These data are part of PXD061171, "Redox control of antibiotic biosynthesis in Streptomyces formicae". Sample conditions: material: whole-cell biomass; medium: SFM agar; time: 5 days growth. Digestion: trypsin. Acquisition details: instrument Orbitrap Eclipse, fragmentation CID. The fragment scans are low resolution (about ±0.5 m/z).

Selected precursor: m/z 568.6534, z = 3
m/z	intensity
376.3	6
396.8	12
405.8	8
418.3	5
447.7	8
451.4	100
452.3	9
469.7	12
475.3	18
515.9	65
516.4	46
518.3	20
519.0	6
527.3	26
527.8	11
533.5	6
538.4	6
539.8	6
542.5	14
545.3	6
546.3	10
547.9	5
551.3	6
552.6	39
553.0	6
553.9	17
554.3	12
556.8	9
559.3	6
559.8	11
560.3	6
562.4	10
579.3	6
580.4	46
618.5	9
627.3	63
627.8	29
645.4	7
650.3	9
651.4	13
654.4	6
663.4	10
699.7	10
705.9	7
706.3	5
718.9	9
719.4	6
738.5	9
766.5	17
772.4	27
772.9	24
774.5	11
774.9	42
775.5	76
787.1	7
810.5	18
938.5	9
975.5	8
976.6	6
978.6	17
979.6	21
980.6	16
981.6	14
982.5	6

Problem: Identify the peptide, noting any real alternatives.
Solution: [TMTpro]-AVSTFQDAEK[TMTpro]
Probability: 0.99
Next best: none

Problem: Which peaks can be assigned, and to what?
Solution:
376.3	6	b1
396.8	12	b5-H2O++
405.8	8	b5++
418.3	5	?
447.7	8	y5++
451.4	100	y1
452.3	9	y1 13C
469.7	12	b6++
475.3	18	b2
515.9	65	?
516.4	46	?
518.3	20	b7-H2O++
519.0	6	?
527.3	26	b7++
527.8	11	?
533.5	6	?
538.4	6	?
539.8	6	?
542.5	14	?
545.3	6	?
546.3	10	?
547.9	5	?
551.3	6	?
552.6	39	?
553.0	6	?
553.9	17	b8-H2O++
554.3	12	?
556.8	9	?
559.3	6	?
559.8	11	?
560.3	6	?
562.4	10	b3
579.3	6	?
580.4	46	y2
618.5	9	b9-H2O++
627.3	63	b9++
627.8	29	?
645.4	7	b4-H2O
650.3	9	?
651.4	13	y3
654.4	6	?
663.4	10	b4
699.7	10	?
705.9	7	?
706.3	5	?
718.9	9	?
719.4	6	?
738.5	9	?
766.5	17	y4
772.4	27	?
772.9	24	?
774.5	11	?
774.9	42	?
775.5	76	?
787.1	7	?
810.5	18	b5
938.5	9	b6
975.5	8	?
976.6	6	?
978.6	17	?
979.6	21	?
980.6	16	?
981.6	14	?
982.5	6	?

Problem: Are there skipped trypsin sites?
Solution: None.